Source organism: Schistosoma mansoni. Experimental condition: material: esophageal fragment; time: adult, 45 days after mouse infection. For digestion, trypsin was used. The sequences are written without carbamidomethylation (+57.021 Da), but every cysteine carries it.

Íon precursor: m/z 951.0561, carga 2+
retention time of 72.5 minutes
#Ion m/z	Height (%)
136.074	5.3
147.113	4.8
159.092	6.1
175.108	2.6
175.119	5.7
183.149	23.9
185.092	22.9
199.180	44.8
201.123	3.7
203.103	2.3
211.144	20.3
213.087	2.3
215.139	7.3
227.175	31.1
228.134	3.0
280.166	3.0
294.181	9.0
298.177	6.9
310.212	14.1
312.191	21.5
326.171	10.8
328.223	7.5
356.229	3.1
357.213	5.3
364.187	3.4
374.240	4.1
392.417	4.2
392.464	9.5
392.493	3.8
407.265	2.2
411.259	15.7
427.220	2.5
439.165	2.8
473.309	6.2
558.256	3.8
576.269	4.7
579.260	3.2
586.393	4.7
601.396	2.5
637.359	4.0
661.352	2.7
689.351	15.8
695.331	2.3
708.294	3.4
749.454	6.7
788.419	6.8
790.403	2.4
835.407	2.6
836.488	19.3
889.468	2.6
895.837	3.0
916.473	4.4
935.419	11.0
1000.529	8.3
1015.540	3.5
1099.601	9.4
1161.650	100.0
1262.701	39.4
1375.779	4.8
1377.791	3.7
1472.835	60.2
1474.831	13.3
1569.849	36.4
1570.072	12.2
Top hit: LITTPITPDISYLVQVK [0.99]
Precursor error: +2.9 ppm
Explained intensity: 75%
Stretches of unproven order: P8-I10, Q15-V16
Peak labels: y10 1161.650 | y13 1472.835 | a2 199.180 | y11 1262.701 | b2 227.175 | internal PI-CO 183.149 | internal PD-CO 185.092 | internal TPI 312.191 | internal PI 211.144 | y7 836.488 | internal PDISYL 689.351 | b4-H2O 411.259 | b3-H2O 310.212 | internal PDI 326.171 | internal TPI-H2O 294.181 | b3 328.223 | internal IT 215.139 | y6 749.454 | y4 473.309 | imm Y 136.074 | y3-NH3 357.213 | y1 147.113 | y12 1375.779 | internal PDISY 576.269 | y5 586.393 | y3 374.240 | internal PITPDI 637.359 | internal IS 201.123 | internal ISY 364.187 | y3-H2O 356.229 | internal VQ 228.134 | internal TT-CO 175.108 | internal ITPD 427.220 | internal PD 213.087 | internal TT 203.103